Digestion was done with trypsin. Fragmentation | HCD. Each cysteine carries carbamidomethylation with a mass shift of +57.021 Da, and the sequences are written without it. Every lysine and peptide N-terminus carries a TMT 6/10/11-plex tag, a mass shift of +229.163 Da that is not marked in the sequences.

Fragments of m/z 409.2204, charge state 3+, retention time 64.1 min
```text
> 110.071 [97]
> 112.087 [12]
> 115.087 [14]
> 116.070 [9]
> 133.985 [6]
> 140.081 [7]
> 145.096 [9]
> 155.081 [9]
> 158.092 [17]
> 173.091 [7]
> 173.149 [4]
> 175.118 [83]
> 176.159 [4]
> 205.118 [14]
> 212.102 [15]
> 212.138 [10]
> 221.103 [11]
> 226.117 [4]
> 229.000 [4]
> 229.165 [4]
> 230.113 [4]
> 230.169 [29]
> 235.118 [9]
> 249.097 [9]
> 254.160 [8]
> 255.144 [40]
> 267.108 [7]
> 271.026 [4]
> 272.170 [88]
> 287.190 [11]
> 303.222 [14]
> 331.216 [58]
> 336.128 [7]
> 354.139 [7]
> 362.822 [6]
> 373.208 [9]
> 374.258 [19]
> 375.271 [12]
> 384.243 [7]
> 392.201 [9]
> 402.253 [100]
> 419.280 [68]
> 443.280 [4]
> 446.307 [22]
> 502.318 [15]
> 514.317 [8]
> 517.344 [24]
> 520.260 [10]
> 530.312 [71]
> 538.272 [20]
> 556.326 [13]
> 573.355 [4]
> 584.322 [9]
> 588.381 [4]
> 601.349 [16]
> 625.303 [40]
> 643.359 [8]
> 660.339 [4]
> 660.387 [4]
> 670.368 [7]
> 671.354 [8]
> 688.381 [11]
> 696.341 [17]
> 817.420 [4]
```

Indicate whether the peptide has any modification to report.
The answer is no.

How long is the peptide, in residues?
A total of 9 residues.

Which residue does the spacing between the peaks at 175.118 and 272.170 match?
The gap amounts to 97.052; the matching residue is proline (P) at residue mass 97.053.

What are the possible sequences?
{"TAQASEHPR": "99%"}

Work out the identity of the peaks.
110.071 imm(H)
112.087 imm(R-NH3)
158.092 y1-NH3
175.118 y1
205.118 y3²⁺
230.169 cleaved tag
235.118 internal HP
249.097 internal EH-H2O
254.160 y2-H2O
255.144 y2-NH3
267.108 internal EH
272.170 y2
303.222 a1
331.216 b1
336.128 internal SEH-H2O
354.139 internal SEH
374.258 a2
384.243 b2-H2O
392.201 y3-NH3
402.253 b2
502.318 a3
520.260 y4-H2O
530.312 b3
538.272 y4
573.355 a4
584.322 b4-NH3
601.349 b4
625.303 y5
660.387 a5
670.368 b5-H2O
671.354 b5-NH3
688.381 b5
696.341 y6
817.420 b6

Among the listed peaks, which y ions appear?
y1, y2, y3, y4, y5 and y6.

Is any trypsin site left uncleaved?
None were missed.

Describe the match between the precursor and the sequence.
The mass error is -1.6 ppm, as the calculated m/z is 409.2211.